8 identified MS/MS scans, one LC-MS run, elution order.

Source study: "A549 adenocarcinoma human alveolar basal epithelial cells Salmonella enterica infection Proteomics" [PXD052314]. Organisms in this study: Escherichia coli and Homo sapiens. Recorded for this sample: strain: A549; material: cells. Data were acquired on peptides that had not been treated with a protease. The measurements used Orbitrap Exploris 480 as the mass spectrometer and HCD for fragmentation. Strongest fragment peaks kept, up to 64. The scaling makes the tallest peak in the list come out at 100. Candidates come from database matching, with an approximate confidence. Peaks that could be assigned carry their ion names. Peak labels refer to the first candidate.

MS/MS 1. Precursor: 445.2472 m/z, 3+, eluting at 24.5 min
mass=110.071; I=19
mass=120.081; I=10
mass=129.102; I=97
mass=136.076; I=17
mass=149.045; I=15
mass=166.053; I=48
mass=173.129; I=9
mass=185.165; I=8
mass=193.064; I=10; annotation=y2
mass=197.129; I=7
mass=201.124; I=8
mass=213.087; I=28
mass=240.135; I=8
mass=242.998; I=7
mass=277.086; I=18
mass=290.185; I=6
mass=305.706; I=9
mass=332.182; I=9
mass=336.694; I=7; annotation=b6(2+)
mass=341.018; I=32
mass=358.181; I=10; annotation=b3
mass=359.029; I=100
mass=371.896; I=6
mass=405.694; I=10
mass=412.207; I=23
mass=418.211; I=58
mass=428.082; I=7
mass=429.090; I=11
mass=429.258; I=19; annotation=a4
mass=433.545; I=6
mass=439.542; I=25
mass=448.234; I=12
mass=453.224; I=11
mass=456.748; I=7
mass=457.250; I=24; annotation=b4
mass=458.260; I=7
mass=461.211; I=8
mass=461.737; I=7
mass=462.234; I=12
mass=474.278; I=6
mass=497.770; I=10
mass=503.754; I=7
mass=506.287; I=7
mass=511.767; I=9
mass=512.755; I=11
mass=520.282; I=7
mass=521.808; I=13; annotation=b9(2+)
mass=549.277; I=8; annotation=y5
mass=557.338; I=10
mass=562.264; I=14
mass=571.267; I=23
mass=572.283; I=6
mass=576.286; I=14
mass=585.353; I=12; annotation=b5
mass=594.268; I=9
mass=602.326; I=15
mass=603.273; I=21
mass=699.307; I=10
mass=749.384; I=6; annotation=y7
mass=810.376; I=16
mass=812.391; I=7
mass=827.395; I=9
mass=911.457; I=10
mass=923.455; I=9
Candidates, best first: {"SRNVKSLEKVCA": "fairly high"}

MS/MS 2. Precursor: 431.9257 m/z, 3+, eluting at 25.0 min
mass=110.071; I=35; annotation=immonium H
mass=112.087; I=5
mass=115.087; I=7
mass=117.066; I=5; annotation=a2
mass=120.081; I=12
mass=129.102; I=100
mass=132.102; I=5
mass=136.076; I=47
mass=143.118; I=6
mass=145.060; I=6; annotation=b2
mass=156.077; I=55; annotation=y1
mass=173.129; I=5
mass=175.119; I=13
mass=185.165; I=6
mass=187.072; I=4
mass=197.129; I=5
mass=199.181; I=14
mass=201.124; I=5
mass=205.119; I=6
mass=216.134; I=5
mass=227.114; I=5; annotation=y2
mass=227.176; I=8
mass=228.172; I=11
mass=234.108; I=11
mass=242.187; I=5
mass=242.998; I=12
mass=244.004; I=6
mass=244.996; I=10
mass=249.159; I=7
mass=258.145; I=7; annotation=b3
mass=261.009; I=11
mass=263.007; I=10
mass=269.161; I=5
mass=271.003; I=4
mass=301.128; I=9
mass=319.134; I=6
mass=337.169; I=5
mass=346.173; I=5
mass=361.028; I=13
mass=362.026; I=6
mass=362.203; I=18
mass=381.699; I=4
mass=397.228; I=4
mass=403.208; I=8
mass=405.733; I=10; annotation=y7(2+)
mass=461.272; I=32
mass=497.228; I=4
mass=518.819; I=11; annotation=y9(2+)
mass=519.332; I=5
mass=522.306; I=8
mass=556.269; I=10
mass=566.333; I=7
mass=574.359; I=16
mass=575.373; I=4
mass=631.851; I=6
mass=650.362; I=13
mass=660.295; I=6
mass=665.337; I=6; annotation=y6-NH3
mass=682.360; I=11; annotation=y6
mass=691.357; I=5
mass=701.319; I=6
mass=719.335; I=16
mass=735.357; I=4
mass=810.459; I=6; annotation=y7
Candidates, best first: {"SGLILKNNVKAH": "high"}

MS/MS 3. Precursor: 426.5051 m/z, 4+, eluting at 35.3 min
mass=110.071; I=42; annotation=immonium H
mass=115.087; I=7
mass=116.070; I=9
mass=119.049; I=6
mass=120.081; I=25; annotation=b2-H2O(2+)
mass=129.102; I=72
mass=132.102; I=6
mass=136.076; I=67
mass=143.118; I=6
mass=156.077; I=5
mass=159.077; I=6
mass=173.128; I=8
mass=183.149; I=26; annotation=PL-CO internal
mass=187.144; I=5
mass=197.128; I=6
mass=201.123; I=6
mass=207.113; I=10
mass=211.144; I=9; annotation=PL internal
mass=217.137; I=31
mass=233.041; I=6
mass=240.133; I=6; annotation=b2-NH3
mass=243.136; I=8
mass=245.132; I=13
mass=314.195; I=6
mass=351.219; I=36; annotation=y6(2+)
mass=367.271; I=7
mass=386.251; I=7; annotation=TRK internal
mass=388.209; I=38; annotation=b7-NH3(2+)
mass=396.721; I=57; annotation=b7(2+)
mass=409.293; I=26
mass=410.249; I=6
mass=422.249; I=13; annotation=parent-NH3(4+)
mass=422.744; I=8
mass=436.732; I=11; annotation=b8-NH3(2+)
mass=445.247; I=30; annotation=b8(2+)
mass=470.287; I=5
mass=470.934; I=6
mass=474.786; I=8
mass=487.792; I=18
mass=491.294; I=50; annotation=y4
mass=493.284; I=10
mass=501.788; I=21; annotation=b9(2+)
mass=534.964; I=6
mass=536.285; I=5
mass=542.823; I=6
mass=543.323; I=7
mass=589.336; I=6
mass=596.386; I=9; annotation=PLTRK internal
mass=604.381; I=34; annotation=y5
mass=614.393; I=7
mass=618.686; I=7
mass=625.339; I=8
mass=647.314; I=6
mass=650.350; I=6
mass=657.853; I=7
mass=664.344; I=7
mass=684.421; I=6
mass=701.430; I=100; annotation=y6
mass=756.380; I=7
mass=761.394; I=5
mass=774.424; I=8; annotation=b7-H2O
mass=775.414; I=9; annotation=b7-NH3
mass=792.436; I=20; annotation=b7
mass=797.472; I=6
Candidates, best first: {"KQILHGDPLPLTRKS": "fairly high"}

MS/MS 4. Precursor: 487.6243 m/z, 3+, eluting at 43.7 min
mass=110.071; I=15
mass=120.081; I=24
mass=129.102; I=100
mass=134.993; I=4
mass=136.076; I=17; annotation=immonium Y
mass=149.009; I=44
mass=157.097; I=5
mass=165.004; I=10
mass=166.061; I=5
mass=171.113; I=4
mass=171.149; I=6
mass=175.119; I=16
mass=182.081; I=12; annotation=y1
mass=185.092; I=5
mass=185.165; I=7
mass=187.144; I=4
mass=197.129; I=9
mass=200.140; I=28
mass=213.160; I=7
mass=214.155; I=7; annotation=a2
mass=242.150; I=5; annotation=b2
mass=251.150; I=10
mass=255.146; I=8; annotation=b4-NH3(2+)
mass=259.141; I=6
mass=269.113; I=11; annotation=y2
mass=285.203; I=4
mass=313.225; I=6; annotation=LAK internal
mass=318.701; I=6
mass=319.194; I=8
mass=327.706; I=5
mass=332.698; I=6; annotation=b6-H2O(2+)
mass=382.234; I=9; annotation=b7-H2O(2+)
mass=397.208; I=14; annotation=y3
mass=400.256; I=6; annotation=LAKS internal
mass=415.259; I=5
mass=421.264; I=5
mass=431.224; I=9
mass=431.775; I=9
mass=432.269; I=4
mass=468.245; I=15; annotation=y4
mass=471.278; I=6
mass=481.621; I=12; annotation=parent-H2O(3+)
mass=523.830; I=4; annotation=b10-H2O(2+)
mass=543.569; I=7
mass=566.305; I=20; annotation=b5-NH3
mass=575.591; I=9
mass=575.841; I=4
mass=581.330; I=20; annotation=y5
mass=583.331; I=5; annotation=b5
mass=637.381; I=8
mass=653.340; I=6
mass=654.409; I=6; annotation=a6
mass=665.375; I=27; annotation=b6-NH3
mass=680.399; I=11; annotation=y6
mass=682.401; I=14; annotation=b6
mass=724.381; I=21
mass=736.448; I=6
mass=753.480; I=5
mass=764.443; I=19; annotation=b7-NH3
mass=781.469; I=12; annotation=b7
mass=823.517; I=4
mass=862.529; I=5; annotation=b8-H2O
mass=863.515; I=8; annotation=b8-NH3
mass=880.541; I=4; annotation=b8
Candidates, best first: {"QLQRGVVVLAKSY": "high"}

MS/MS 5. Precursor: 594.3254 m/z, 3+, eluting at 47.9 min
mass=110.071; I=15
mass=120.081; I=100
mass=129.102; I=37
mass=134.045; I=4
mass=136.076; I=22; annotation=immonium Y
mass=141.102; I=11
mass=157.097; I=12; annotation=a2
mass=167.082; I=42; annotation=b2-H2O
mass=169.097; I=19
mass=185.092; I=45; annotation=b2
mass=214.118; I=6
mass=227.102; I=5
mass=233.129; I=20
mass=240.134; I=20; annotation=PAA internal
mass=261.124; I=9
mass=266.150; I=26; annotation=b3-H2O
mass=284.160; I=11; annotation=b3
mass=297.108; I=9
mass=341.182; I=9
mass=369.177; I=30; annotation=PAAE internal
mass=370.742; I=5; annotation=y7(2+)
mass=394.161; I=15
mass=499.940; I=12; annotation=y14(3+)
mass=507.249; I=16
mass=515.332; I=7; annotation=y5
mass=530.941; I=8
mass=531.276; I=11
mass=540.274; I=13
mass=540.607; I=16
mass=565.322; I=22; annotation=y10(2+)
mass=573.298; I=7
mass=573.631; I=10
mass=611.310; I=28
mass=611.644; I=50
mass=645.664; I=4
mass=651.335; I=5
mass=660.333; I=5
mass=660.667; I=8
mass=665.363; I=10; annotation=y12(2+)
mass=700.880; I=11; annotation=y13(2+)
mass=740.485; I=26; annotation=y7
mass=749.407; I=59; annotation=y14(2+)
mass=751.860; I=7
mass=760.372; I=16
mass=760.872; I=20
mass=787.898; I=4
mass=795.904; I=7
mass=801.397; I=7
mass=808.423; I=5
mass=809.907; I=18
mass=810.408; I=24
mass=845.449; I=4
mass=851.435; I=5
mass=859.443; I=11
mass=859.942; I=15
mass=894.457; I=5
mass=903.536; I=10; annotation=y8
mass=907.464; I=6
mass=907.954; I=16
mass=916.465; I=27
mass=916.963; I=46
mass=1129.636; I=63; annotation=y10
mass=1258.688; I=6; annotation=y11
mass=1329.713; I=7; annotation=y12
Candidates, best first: {"PSVPAAEPEYPKGIRAV": "high"}

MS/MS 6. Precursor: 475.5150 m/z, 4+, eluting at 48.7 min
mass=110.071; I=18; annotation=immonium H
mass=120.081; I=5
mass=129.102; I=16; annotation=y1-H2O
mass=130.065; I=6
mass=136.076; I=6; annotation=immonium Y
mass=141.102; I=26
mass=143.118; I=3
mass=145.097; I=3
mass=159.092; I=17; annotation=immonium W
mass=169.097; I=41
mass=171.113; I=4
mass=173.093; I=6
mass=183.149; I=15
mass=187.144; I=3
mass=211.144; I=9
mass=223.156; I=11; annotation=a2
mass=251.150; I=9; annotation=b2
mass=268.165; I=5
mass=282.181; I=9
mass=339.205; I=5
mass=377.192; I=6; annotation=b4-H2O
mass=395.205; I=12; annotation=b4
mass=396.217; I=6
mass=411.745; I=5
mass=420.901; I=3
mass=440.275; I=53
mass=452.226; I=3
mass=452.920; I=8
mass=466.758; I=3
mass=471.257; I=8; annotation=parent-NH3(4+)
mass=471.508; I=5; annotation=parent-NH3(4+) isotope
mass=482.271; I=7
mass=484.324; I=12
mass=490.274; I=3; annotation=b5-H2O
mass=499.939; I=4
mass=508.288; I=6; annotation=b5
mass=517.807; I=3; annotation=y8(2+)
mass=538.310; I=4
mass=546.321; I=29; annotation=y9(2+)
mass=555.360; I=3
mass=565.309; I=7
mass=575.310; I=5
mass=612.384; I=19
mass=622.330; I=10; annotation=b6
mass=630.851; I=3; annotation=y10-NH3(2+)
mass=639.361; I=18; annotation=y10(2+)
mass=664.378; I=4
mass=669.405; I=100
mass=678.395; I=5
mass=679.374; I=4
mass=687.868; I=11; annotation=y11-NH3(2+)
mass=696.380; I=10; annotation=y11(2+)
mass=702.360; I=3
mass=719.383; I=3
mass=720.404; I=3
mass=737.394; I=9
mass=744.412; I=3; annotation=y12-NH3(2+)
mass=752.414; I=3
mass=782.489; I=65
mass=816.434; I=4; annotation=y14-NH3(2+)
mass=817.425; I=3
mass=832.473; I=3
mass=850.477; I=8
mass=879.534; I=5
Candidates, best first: {"HIGSLNWGYRVALREK": "fairly high"}
Probably mixed in: APLGGAPRLV, charge 2, m/z 475.79; its peaks: b2 169.097, b3 282.181, b4 339.205, y4 484.324, y5 555.360, y6 612.384, y7 669.405, y8 782.489

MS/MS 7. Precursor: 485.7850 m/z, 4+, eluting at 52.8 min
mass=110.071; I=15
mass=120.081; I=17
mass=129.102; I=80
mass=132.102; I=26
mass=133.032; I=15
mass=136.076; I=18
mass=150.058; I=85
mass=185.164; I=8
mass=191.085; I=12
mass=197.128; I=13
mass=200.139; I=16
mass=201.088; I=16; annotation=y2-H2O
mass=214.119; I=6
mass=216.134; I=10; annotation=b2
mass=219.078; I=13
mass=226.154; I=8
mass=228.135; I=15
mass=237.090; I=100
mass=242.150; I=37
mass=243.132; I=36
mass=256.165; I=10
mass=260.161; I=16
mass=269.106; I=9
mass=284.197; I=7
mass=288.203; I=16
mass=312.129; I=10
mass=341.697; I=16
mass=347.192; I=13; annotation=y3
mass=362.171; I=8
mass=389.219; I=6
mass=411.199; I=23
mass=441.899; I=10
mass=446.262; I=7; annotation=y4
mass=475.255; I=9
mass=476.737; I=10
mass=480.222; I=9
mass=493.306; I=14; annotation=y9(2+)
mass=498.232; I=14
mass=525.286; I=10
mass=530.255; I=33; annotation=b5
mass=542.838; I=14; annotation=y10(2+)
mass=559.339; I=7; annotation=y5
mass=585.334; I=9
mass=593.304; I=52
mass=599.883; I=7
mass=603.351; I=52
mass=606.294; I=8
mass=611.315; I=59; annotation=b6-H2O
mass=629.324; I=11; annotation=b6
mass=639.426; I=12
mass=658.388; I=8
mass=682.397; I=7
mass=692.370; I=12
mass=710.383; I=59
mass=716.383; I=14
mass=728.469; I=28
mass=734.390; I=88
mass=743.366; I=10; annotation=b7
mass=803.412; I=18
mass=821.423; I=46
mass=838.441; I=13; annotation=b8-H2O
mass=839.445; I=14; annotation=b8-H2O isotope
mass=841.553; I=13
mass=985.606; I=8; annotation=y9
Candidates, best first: {"SKQADVNLVNAKLLVKEA": "high"}

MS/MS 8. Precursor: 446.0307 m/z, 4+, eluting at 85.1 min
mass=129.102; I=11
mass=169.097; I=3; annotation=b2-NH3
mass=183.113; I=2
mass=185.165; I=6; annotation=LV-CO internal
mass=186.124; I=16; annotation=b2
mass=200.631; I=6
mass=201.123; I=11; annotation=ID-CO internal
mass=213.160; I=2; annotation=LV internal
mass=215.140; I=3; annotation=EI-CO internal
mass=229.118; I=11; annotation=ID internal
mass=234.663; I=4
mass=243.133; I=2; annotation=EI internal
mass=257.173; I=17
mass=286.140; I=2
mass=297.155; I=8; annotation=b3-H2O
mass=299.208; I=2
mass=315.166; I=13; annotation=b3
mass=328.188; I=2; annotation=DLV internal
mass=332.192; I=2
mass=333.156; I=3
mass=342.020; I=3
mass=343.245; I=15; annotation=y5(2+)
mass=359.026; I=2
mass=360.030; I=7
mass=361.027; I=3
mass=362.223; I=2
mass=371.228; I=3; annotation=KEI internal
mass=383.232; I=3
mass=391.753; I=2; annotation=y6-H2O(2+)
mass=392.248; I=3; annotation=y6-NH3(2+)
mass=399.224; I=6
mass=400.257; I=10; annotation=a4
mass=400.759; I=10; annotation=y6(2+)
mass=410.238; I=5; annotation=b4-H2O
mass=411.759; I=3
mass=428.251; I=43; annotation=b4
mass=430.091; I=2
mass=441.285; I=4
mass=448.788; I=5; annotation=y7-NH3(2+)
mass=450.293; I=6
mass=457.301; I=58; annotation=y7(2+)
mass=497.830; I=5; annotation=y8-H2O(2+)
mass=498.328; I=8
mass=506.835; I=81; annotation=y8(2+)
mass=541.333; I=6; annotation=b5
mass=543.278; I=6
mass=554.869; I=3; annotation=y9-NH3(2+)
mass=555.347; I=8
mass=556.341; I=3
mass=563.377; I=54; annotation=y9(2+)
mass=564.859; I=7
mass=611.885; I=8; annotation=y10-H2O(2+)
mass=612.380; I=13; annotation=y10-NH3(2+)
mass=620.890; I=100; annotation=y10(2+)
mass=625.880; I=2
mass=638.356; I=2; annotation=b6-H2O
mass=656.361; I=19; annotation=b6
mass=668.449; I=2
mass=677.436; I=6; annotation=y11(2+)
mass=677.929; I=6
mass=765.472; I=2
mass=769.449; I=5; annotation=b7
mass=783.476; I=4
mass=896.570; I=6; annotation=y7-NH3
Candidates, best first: {"GKEIIDLVLDRIRKL": "high"}